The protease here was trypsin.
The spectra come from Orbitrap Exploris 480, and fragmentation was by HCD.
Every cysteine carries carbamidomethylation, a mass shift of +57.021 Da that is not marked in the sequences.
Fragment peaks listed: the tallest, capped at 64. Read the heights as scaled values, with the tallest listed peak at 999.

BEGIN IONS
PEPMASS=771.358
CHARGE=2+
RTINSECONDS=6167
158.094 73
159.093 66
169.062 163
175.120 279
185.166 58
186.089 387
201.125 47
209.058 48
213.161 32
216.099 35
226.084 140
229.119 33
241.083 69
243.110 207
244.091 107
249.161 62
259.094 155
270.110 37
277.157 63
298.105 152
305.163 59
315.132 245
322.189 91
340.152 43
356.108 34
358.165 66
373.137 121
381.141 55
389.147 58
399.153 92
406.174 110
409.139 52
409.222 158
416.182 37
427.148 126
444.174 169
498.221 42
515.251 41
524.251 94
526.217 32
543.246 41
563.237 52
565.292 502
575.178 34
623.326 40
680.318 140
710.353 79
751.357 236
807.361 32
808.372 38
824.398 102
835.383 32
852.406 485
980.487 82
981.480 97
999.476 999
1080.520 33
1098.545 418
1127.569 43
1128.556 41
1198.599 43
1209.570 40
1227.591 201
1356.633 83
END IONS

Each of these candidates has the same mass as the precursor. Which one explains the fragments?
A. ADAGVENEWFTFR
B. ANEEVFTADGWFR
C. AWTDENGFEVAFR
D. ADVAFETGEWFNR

ANEEVFTADGWFR (B).

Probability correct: 99%
Interpreted peaks: {"y1": 175.120, "y2": 322.189, "y4": 565.292, "y5": 680.318, "y6": 751.357, "y7": 852.406, "y8": 999.476, "y9": 1098.545, "y10": 1227.591, "y11": 1356.633, "b2": 186.089, "b3": 315.132, "b4": 444.174, "b5": 543.246, "y2-NH3": 305.163, "y7-NH3": 835.383, "y10-H2O": 1209.570, "b2-NH3": 169.062, "b3-NH3": 298.105, "b4-NH3": 427.148, "b5-NH3": 526.217, "a2": 158.094, "a4": 416.182, "a5": 515.251, "internal EV-CO": 201.125, "internal EV": 229.119, "internal EE-H2O": 241.083, "internal EE": 259.094, "internal EEV-H2O": 340.152, "internal EEV": 358.165, "internal NEE": 373.137, "W immonium": 159.093}